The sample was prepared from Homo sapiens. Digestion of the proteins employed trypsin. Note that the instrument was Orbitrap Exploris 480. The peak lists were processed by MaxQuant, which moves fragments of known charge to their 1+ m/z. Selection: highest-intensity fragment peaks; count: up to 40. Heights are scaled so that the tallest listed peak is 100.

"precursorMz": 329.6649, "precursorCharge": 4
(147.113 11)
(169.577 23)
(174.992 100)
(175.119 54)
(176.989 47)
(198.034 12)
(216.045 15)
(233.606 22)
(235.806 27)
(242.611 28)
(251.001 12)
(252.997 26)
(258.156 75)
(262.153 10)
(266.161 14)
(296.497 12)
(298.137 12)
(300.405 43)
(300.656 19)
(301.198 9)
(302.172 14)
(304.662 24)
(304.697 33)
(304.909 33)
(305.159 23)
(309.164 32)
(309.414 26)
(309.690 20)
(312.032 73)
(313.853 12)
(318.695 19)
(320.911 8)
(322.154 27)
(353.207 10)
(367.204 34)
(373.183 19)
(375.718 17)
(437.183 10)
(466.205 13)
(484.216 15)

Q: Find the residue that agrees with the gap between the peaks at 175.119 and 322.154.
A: Between the peaks lies a gap of 147.035, matching methionine (M) with oxidation, for which the residue mass is 147.035.

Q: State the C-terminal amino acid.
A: That is arginine (R).

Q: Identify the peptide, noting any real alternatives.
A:
1. HKEKINEDM[Oxidation]R, probability 0.99

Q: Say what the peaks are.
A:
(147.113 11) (?)
(169.577 23) (?)
(174.992 100) (?)
(175.119 54) (y1)
(176.989 47) (?)
(198.034 12) (?)
(216.045 15) (?)
(233.606 22) (?)
(235.806 27) (?)
(242.611 28) (?)
(251.001 12) (?)
(252.997 26) (?)
(258.156 75) (y2-64)
(262.153 10) (b4^2)
(266.161 14) (b2)
(296.497 12) (?)
(298.137 12) (?)
(300.405 43) (?)
(300.656 19) (?)
(301.198 9) (?)
(302.172 14) (?)
(304.662 24) (?)
(304.697 33) (?)
(304.909 33) (?)
(305.159 23) (?)
(309.164 32) (?)
(309.414 26) (?)
(309.690 20) (b5-18^2)
(312.032 73) (?)
(313.853 12) (?)
(318.695 19) (b5^2)
(320.911 8) (?)
(322.154 27) (y2)
(353.207 10) (?)
(367.204 34) (?)
(373.183 19) (y3-64)
(375.718 17) (b6^2)
(437.183 10) (y3)
(466.205 13) (?)
(484.216 15) (?)

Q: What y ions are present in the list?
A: y1, y2 and y3.

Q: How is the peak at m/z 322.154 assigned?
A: The peak at m/z 322.154 comes from y2, that is, the last 2 residues (MR), charge 1+.

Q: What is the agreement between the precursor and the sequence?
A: With a calculated m/z of 329.6660, the error comes to -3.4 ppm.